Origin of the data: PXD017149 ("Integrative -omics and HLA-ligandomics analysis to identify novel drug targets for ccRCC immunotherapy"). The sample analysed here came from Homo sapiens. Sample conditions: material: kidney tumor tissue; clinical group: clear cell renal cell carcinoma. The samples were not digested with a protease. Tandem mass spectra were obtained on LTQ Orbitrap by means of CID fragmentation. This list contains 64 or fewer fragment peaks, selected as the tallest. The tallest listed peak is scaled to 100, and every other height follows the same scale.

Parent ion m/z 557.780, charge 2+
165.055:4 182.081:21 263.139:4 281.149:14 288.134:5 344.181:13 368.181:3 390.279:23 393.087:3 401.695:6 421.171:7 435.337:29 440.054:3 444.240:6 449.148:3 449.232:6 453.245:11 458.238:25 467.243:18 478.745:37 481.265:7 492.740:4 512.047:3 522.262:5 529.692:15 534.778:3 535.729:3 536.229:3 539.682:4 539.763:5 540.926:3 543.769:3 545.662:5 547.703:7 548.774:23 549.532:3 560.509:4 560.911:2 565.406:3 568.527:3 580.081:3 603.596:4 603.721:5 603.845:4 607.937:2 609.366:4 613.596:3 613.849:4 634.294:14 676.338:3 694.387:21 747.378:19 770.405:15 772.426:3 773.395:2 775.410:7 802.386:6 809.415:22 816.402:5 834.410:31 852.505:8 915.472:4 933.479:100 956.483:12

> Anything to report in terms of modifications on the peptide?
No modifications to list.

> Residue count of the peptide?
A total of 10 residues.

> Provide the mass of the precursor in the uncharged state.
1113.545 Da, found by subtracting 1.00728 from the m/z and multiplying the difference by 2.

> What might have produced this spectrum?
ASFDGRISVY
Estimated confidence: 99%
Also possible: none

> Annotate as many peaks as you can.
182.081 -> y1 | 263.139 -> y2-H2O | 281.149 -> y2 | 288.134 -> b3-H2O | 368.181 -> y3 | 421.171 -> b4 | 458.238 -> b9-H2O^2+ | 467.243 -> b9^2+ | 478.745 -> y8^2+ | 481.265 -> y4 | 522.262 -> y9^2+ | 548.774 -> p-H2O^2+ | 634.294 -> b6 | 694.387 -> y6 | 747.378 -> b7 | 809.415 -> y7 | 816.402 -> b8-H2O | 834.410 -> b8 | 915.472 -> b9-H2O | 933.479 -> b9 | 956.483 -> y8

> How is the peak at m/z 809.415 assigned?
The identity of the m/z 809.415 peak is y7: the last 7 residues (DGRISVY), charge 1+.

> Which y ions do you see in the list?
y1, y2, y3, y4, y6, y7, y8 and y9.

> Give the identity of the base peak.
The signal at m/z 933.479 corresponds to b9, namely the first 9 residues (ASFDGRISV), charge 1+.

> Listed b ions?
b4, b6, b7, b8 and b9.